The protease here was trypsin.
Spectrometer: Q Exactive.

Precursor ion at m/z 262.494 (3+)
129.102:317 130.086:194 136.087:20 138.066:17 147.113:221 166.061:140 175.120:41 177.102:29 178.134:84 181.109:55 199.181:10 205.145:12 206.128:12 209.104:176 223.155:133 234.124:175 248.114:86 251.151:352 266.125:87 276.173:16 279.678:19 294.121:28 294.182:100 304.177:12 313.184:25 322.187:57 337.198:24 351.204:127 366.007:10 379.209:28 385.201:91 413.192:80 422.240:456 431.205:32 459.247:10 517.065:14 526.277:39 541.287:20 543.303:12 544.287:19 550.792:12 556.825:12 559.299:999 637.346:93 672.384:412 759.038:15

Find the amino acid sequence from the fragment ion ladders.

Taking the precursor at m/z 262.494 with its charge of 3+, we get a neutral mass of 784.460 Da.

Series: y; read from: C-terminus; start: water plus a proton (19.018):
y1 147.113: +128.095 = K
y2 294.182: +147.069 = F
y3 351.204: +57.022 = G
y4 422.240: +71.036 = A
y5 559.299: +137.059 = H
y6 672.384: +113.085 = L/I
Step from the final y ion to the whole peptide (MH+): 113.08 = L/I

This spectrum was matched to LLHAGFK, which has a computed mass of 784.460 Da. Note that the steps do not separate L from I.

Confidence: 99%
Assigned peaks:
| m/z | ion |
|---|---|
| 559.299 | y(5) |
| 422.240 | y(4) |
| 672.384 | y(6) |
| 251.151 | LH internal |
| 129.102 | y(1)-H2O |
| 147.113 | y(1) |
| 130.086 | y(1)-NH3 |
| 209.104 | HA internal |
| 223.155 | LH-CO internal |
| 351.204 | y(3) |
| 294.182 | y(2) |
| 266.125 | HAG internal |
| 413.192 | HAGF internal |
| 322.187 | LHA internal |
| 181.109 | HA-CO internal |
| 379.209 | LHAG internal |
| 276.173 | y(2)-H2O |
| 199.181 | a(2) |